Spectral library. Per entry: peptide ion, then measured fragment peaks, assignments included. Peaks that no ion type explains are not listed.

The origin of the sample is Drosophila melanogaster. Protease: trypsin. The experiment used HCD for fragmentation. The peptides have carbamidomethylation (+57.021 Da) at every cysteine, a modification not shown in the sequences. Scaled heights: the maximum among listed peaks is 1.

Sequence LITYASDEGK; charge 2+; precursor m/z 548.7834
129.103, 0.69 = y1-H2O
130.087, 0.25 = y1-NH3
136.076, 0.85 = Imm-Y
147.114, 0.51 = y1
187.109, 0.15 = y2-NH3
199.181, 1.00 = a2
204.135, 0.20 = y2
227.176, 0.22 = b2
333.179, 0.14 = y3
535.238, 0.20 = y5
606.279, 0.43 = y6
769.342, 0.24 = y7
870.387, 0.74 = y8
Match probability: 0.99